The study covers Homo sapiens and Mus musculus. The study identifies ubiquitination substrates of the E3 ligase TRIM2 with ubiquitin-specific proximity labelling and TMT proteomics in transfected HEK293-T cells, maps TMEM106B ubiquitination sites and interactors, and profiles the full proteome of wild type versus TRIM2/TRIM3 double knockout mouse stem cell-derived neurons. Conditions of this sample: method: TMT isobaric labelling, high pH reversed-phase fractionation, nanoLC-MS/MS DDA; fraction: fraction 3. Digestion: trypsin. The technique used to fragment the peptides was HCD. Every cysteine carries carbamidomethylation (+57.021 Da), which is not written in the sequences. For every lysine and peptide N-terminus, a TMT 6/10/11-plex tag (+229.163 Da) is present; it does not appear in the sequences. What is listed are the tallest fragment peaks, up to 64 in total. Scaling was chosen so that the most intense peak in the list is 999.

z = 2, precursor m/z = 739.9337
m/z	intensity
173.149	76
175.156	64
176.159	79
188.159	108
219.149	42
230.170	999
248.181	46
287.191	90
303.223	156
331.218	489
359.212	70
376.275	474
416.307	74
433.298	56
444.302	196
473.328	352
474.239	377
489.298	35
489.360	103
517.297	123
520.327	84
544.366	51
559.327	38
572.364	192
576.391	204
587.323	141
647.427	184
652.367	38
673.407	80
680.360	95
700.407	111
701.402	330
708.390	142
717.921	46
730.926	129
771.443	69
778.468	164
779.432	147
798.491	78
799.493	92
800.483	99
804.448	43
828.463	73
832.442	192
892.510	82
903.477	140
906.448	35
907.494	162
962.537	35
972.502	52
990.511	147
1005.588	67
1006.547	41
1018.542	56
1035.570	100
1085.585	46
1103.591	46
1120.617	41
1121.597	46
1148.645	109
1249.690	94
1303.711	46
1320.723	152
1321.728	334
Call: TLQEMASLK (confident, 99%)
PTMs: only the fixed ones
Formula: C59[13C]8H117N13[15N]2O19S
Calculated mass: 1477.8580 Da
Precursor error: -3.5 ppm
Protein match: Putative ATP-dependent RNA helicase DHX57 (Dhx57, Q6P5D3)
Taxon: Mus musculus
Measured neutral mass: 1477.853 Da
Ions assigned:
- 376.275: y(1)
- 489.360: y(2)
- 576.391: y(3)
- 647.427: y(4)
- 778.468: y(5)
- 1035.570: y(7)
- 1148.645: y(8)
- 331.218: b(1)
- 444.302: b(2)
- 572.364: b(3)
- 701.402: b(4)
- 832.442: b(5)
- 903.477: b(6)
- 990.511: b(7)
- 1103.591: b(8)
- 1018.542: y(7)-NH3
- 972.502: b(7)-H2O
- 1085.585: b(8)-H2O
- 303.223: a(1)
- 416.307: a(2)
- 544.366: a(3)
- 673.407: a(4)
- 804.448: a(5)
- 730.926: precursor-H2O++
- 230.170: tag ion